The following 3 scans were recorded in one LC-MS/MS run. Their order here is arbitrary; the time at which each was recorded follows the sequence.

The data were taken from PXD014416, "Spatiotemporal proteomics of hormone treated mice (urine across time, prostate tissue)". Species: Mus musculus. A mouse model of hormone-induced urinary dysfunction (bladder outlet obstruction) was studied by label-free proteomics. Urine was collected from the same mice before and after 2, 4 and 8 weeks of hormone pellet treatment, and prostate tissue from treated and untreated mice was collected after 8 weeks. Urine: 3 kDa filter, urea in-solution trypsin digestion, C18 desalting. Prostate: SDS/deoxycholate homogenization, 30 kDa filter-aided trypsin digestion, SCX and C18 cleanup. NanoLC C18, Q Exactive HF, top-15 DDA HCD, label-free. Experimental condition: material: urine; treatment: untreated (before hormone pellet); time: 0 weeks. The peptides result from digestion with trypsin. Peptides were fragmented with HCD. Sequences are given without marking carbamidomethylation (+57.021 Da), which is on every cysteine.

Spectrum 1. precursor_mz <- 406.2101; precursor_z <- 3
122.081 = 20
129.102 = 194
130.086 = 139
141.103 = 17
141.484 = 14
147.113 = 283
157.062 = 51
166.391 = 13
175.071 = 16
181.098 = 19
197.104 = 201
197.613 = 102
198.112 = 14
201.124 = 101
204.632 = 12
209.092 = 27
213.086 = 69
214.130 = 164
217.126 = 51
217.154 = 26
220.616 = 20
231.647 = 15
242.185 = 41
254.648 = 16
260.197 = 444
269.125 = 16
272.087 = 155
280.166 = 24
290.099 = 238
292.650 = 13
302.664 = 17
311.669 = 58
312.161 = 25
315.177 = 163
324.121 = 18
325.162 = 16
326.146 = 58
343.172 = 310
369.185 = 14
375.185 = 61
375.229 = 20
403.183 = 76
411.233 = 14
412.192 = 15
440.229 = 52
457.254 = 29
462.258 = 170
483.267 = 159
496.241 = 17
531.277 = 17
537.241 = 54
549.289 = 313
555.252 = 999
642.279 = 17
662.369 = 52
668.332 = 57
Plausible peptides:
1. GREPDLSSDIK | firm
Marked peaks: y1 (147.113); y2 (260.197); y3 (375.229); y4 (462.258); y5 (549.289); y6 (662.369); b2 (214.130); b3 (343.172); b4 (440.229); b4 2+ (220.616); b5 (555.252); b6 (668.332); y1-H2O (129.102); y1-NH3 (130.086); y2-H2O (242.185); y5-H2O (531.277); b2-NH3 (197.104); b3-H2O (325.162); b3-NH3 (326.146); b5-H2O (537.241); b5-H2O 2+ (269.125); b7-H2O 2+ (369.185); a3 (315.177); internal SS-H2O (157.062); internal SS (175.071); internal LS (201.124); internal PD (213.086); internal SSD-H2O (272.087); internal SSD (290.099); internal DLSS (403.183)
Retention time: 33.6 min

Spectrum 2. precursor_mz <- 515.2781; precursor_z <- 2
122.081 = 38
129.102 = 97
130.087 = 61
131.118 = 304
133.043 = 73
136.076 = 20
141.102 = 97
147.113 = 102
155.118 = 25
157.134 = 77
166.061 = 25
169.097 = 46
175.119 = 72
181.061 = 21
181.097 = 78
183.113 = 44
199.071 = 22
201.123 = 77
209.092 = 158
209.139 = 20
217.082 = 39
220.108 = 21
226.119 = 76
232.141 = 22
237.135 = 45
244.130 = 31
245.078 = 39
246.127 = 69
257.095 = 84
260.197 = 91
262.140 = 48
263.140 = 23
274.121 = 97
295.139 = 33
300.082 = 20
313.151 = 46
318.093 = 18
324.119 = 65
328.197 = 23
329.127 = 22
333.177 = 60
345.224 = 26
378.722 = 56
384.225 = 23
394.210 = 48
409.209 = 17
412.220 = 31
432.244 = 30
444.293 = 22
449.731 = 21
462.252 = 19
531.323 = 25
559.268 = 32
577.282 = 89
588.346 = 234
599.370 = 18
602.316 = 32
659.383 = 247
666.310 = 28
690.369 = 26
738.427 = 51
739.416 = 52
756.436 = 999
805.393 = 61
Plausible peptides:
1. ICPAGSVLGR | firm
Marked peaks: y1 (175.119); y2 (232.141); y3 (345.224); y4 (444.293); y5 (531.323); y6 (588.346); y7 (659.383); y8 (756.436); y8 2+ (378.722); b2 (274.121); y3-NH3 (328.197); y8-H2O (738.427); y8-NH3 (739.416); y9-H2O 2+ (449.731); a2 (246.127); internal PA-CO (141.102); internal PA (169.097); internal PAG (226.119); internal GSV (244.130); internal PAGS (313.151); internal CPA (329.127); internal PAGSV (412.220); imm. C(cam) (133.043)
Retention time: 41.2 min

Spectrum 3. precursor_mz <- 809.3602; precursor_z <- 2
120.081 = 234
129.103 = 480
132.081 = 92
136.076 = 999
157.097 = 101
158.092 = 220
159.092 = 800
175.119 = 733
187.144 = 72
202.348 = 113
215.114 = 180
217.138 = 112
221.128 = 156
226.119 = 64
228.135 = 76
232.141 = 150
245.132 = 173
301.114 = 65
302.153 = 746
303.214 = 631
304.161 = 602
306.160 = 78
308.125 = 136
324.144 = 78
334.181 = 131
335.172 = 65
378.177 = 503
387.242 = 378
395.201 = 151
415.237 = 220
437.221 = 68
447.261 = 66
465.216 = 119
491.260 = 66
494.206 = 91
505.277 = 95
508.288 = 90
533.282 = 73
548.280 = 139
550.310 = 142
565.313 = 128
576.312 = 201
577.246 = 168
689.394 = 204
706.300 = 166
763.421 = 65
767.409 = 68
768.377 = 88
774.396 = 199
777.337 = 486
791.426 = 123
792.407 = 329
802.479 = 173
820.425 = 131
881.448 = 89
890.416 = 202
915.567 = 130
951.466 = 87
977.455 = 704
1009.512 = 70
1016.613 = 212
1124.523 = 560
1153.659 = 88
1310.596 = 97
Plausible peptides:
1. SGYWFSIAEASDER | firm
Marked peaks: y1 (175.119); y2 (304.161); y6 (706.300); y7 (777.337); y8 (890.416); y9 (977.455); y10 (1124.523); y11 (1310.596); b3 (308.125); b4 (494.206); y1-NH3 (158.092); imm. F (120.081); imm. Y (136.076); imm. W (159.092)
Retention time: 78.7 min